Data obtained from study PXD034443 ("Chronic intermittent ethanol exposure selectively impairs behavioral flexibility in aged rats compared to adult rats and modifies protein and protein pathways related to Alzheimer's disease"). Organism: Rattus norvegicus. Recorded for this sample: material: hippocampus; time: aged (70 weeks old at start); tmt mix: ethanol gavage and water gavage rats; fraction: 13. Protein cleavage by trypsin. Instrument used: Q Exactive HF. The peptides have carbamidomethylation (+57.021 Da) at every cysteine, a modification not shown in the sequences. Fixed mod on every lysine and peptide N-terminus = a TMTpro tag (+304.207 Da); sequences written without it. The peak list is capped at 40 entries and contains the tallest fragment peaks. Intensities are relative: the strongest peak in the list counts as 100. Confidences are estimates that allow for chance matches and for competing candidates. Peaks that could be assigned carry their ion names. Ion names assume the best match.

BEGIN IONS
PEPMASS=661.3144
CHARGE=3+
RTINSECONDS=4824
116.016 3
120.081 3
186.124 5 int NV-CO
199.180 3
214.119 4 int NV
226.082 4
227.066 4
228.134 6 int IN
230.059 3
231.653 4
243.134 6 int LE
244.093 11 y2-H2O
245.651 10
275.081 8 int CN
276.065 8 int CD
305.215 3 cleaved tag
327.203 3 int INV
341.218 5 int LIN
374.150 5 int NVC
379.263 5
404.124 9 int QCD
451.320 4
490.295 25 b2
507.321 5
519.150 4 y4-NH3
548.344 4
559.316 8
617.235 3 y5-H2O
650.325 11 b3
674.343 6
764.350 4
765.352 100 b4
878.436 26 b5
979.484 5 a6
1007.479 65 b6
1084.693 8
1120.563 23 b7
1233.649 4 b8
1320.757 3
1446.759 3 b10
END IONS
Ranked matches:
#1 GQCDLELINVCNEN | 99%
PTMs: only the fixed ones
Calculated monoisotopic mass: 1980.9206 Da
Error: +0.4 ppm
Bonds covered: 8 of 13
Neutral mass: 1980.921 Da
Residues the ladder does not order: G1-Q2, N9-V10, C11-N14